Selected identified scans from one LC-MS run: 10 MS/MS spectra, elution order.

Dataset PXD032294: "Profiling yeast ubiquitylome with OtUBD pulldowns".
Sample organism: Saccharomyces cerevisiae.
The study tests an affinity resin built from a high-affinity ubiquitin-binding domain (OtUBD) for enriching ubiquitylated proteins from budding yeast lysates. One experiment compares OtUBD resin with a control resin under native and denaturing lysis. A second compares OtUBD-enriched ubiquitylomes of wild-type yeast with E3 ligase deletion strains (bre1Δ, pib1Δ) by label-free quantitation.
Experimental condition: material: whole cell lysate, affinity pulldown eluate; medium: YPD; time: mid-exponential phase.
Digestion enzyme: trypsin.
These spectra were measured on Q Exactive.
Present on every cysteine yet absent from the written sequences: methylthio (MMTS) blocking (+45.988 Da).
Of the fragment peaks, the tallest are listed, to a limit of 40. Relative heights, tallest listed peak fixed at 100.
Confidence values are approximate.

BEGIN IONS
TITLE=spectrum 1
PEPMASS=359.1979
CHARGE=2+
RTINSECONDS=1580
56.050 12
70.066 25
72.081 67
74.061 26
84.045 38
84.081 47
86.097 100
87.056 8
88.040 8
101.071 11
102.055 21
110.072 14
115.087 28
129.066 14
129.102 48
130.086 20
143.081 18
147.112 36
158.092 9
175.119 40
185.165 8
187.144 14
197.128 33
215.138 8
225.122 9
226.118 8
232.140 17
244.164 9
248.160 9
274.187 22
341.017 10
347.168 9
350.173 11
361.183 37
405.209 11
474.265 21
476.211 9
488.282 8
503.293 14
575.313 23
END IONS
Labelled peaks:
- y1 +R, 175.119
- y3 +AD, 361.183
- y4 +L, 474.265
- y5 +T, 575.313
- b2 +AA, 143.081
- y1-NH3, 158.092
- b3-H2O, 226.118
- a2, 115.087
- T immonium, 74.061
- L/I immonium, 86.097
- D immonium, 88.040
Putative peptide: AATLADR
Confidence: confident

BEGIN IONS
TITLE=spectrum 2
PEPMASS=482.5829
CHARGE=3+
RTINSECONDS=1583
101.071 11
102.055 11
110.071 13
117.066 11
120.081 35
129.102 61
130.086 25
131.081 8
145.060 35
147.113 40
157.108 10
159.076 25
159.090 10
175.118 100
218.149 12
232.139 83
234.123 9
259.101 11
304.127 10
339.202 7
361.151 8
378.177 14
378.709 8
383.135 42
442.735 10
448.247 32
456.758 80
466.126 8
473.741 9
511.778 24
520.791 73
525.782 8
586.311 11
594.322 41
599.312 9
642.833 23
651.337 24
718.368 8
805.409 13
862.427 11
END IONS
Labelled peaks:
- y1 +R, 175.118
- y8++, 456.758
- y9++ +Q, 520.791
- y10++ +F, 594.322
- y11++ +N, 651.337
- b2 +GS, 145.060
- b3 +N, 259.101
- y1-H2O, 157.108
- y8-NH3++, 448.247
- y9-H2O++, 511.778
- y11-NH3++, 642.833
- a2, 117.066
- Q immonium, 101.071
- F immonium, 120.081
Putative peptide: GSNFQGSSRPPRR
Confidence: probable

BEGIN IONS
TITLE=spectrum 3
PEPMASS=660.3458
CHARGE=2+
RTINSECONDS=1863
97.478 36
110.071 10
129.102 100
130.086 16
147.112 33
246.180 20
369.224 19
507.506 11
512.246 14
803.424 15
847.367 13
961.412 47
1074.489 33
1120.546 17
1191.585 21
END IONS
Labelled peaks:
- y1 +K, 147.112
- y2 +V, 246.180
- y7, 803.424
- y10 +SET, 1120.546
- y11 +A, 1191.585
- b8, 847.367
- b9 +N, 961.412
- b10 +I, 1074.489
- y1-H2O, 129.102
- y1-NH3, 130.086
Putative peptide: KASETSDQNIVK
Confidence: confident

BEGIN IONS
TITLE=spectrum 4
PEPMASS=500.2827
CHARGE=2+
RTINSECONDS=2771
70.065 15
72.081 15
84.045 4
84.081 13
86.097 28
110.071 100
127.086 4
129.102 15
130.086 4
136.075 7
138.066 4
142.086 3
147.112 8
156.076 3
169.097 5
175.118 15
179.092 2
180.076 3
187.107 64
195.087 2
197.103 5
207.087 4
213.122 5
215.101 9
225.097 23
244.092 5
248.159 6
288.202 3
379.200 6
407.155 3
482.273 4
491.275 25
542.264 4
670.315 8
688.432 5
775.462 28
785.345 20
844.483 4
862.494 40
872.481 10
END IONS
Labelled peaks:
- y1 +R, 175.118
- y2 +L, 288.202
- y6, 688.432
- y7 +S, 775.462
- y8 +S, 862.494
- b2 +HS, 225.097
- y8-H2O, 844.483
- b2-H2O, 207.087
- a2, 197.103
- prec-H2O++, 491.275
- L/I immonium, 86.097
- H immonium, 110.071
Putative peptide: HSSSSIILR
Confidence: confident
Further peaks fit a co-eluting peptide: DVDGAYMTK/2 at m/z 500.23, with y1 147.112, b2 215.101, y2 248.159, y3 379.200, y4 542.264, y6 670.315, y7 785.345

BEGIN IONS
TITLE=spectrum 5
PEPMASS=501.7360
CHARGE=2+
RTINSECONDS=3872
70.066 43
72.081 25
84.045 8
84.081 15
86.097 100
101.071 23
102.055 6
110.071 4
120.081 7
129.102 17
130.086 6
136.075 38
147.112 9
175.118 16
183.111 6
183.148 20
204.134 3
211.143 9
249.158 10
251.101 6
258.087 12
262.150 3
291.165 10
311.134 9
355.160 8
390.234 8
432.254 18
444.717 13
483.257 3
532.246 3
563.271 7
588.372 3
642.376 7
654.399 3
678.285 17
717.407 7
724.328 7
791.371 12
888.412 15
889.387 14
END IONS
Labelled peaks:
- y1 +R, 175.118
- y2 +S, 262.150
- y4 +GL, 432.254
- b3 +(-17.03)-QAQ, 311.134
- a1, 84.045
- L/I immonium, 86.097
- Q immonium, 101.071
- E immonium, 102.055
Putative peptide: (-17.03)-QAQEMGLSR
Confidence: probable

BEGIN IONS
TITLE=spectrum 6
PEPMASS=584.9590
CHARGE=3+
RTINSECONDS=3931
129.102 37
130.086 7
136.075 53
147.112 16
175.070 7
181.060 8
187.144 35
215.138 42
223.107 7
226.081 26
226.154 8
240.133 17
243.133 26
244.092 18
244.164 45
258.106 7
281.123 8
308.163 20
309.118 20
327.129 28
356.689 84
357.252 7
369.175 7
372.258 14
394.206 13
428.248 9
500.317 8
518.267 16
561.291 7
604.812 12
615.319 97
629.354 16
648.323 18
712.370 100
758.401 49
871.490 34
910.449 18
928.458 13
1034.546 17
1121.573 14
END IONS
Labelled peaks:
- y1 +K, 147.112
- y2 +P, 244.164
- y3 +K, 372.258
- y4 +Q, 500.317
- y5 +E, 629.354
- y6 +E, 758.401
- y7 +L, 871.490
- y8 +Y, 1034.546
- y9 +S, 1121.573
- y9++, 561.291
- y10++ +S, 604.812
- y11++ +S, 648.323
- b2 +EN, 244.092
- y1-H2O, 129.102
- y1-NH3, 130.086
- y2-H2O, 226.154
- b2-H2O, 226.081
- b3-H2O, 327.129
- Y immonium, 136.075
Putative peptide: ENTLSSSYLEEQKPK
Confidence: confident

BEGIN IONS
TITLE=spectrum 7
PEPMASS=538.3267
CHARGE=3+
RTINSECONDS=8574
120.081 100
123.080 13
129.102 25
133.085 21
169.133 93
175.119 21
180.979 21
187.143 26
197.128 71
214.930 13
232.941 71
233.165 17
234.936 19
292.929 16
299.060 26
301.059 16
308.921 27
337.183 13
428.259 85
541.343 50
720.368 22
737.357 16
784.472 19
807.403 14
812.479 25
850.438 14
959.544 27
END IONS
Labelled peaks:
- y1 +R, 175.119
- y4 +GPV, 428.259
- y5 +L, 541.343
- b7, 812.479
- b8 +F, 959.544
- y7-NH3, 784.472
- a2, 233.165
- F immonium, 120.081
Putative peptide: FINRAPIFLLGPVR
Confidence: probable

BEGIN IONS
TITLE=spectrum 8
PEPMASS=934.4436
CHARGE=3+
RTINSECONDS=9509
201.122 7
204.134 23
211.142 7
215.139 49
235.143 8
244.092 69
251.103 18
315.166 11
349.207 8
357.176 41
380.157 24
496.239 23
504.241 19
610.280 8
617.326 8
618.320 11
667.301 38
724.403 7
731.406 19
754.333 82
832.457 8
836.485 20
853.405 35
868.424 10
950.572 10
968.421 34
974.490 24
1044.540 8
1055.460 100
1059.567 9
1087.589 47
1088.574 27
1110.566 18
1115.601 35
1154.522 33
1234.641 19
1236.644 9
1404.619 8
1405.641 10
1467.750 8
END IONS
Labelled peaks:
- y2 +GK, 204.134
- y4 +YE, 496.239
- y5 +N, 610.280
- y6 +G, 667.301
- y7 +S, 754.333
- y8 +V, 853.405
- y9 +D, 968.421
- y10 +S, 1055.460
- y11 +V, 1154.522
- y13 +SY, 1404.619
- b2 +DQ, 244.092
- b3 +I, 357.176
- b4 +F, 504.241
- b5 +L, 617.326
- b8 +KDN, 974.490
- b10 +IF, 1234.641
- y3-H2O, 315.166
- int(YS), 251.103
Putative peptide: DQIFLKDNIFYSYVSDVSGNYEGK
Confidence: probable

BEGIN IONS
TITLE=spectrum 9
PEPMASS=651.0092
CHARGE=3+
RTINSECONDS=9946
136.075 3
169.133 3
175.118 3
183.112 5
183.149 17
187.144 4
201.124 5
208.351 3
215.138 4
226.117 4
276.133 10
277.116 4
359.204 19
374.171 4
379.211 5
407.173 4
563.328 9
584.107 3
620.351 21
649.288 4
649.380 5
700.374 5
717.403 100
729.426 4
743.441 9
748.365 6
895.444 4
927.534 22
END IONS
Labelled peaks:
- y1 +R, 175.118
- y3 +GF, 379.211
- y5 +AL, 563.328
- y6 +G, 620.351
- y7 +P, 717.403
- y7++, 359.204
- y9 +PI, 927.534
- b2 +FQ, 276.133
- b3 +M, 407.173
- b6 +LEV, 748.365
- b7 +F, 895.444
- y7-NH3, 700.374
- int(PGA), 226.117
- int(FE), 277.116
- int(MLE), 374.171
Putative peptide: FQMLEVFEPIPGALGFR
Confidence: confident

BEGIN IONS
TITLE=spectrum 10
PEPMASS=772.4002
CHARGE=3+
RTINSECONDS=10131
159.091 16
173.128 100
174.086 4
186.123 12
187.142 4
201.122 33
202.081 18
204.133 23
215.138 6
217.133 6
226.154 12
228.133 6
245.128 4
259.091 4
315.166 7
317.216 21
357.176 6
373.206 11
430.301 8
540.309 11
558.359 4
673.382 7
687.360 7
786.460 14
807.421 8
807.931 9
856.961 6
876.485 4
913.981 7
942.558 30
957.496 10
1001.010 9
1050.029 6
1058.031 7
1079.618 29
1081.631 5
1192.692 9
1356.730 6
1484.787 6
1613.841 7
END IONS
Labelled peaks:
- y2 +GK, 204.133
- y3 +L, 317.216
- y4 +I, 430.301
- y5 +Q, 558.359
- y6 +D, 673.382
- y7 +I, 786.460
- y9 +GV, 942.558
- y10 +H, 1079.618
- y10++, 540.309
- y11 +I, 1192.692
- y13 +EY, 1484.787
- y14 +E, 1613.841
- y14++, 807.421
- y15++ +V, 856.961
- y16++ +N, 913.981
- y17++ +S, 957.496
- y18++ +S, 1001.010
- y19++ +N, 1058.031
- b2 +SL, 201.122
- b3 +N, 315.166
- y2-H2O, 186.123
- a2, 173.128
- int(NS-CO), 174.086
- int(NS), 202.081
- int(LN), 228.133
- int(EE), 259.091
- int(IDQ), 357.176
Putative peptide: SLNSSNVEEYIHGVIDQILGK
Confidence: confident